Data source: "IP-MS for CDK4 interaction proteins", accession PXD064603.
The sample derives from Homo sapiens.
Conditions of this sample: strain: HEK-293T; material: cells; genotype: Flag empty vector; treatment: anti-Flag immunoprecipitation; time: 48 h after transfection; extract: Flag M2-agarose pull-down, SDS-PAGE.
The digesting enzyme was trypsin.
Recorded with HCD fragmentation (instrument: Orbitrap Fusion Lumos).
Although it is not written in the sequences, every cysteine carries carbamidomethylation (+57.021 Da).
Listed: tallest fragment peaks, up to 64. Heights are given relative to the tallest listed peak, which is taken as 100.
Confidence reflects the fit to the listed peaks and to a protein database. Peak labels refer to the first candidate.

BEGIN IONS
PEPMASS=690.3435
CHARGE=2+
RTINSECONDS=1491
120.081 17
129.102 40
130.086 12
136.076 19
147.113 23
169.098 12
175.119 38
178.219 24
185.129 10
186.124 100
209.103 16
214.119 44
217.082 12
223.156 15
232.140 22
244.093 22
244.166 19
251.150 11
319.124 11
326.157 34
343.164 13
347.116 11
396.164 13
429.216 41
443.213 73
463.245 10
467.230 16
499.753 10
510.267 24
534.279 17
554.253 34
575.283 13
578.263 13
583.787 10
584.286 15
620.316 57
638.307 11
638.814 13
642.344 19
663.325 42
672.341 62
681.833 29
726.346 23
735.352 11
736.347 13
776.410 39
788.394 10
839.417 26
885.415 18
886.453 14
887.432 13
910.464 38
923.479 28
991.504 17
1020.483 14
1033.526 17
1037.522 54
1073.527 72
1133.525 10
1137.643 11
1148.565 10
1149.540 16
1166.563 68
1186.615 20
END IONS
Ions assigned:
mz,ion
120.08,Imm-F
129.10,y_1-H2O
130.09,y_1-NH3
147.11,y_1
186.12,a_2
214.12,b_2
343.16,b_3
463.25,y_3
534.28,y_4
583.79,y_9^2
584.29,y_9^2 iso1
663.33,y_5
681.83,p-NH3^2
776.41,y_6
923.48,y_7
1037.52,y_8
1149.54,y_9-NH3
1166.56,y_9
Putative peptide: NVENFLEACRK
ID confidence: 0.99
Elemental formula: C58H94N18O19S | Calculated mass: 1378.6663 Da | Precursor error: +4.4 ppm | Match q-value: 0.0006 | Observed mass: 1378.672 Da